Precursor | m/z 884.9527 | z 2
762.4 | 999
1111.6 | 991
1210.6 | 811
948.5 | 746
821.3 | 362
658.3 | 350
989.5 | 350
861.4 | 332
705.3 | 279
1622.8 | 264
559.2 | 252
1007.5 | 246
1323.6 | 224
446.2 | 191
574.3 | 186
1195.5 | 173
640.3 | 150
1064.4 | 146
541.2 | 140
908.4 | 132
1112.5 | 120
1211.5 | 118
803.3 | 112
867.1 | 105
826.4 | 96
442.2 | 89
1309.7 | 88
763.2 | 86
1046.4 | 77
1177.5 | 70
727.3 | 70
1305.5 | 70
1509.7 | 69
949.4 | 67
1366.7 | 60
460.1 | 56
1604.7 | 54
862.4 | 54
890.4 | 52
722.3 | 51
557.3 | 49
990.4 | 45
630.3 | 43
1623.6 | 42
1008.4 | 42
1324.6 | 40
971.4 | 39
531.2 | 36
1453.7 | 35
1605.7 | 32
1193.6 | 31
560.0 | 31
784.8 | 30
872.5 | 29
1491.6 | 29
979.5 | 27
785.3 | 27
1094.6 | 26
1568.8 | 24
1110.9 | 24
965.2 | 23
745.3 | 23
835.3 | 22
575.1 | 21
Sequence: VTDSGVVYSVGMQWLK
Conf.: 99%
Mods: none | Chemical formula: C80H125N19O24S | Calculated mass: 1767.8866 Da | Mass error: +2.4 ppm | Backbone bonds with an ion: 15 of 15 | From protein: Fibronectin (FN1, P02751) | Specificity: one end was not made by the enzyme | Stretches of unproven order: none
Assigned peaks:
ion	m/z
b5-18	442.2
y3	446.2
b5	460.1
a6	531.2
b6-18	541.2
y4-17	557.3
b6	559.2
y4	574.3
y4 M+1	575.1
a7	630.3
b7-18	640.3
b7	658.3
y5	705.3
y13(2+)	727.3
y6-17	745.3
y6	762.4
y6 M+1	763.2
y14(2+)	784.8
b8-18	803.3
b8	821.3
y15-18(2+)	826.4
y15(2+)	835.3
y7	861.4
y7 M+1	862.4
b9-18	890.4
b9	908.4
y8	948.5
y8 M+1	949.4
a10	979.5
b10-18	989.5
b10	1007.5
b10 M+1	1008.4
b11-18	1046.4
b11	1064.4
y9-17	1094.6
y9	1111.6
y9 M+1	1112.5
b12-18	1177.5
y10-17	1193.6
b12	1195.5
y10	1210.6
y10 M+1	1211.5
b13-18	1305.5
y11	1309.7
b13	1323.6
b13 M+1	1324.6
y12	1366.7
y13	1453.7
b14-18	1491.6
b14	1509.7
y14	1568.8
b15-18	1604.7
b15	1622.8
b15 M+1	1623.6

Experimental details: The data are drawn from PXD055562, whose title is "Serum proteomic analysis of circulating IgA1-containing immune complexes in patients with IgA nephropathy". The material is from Homo sapiens. Sample conditions: material: blood serum; extract: polymeric IgA1 fraction. Peptides were generated by digestion with trypsin. MS/MS acquired on LTQ Orbitrap Velos. The fragment scans are low resolution (about ±0.5 m/z).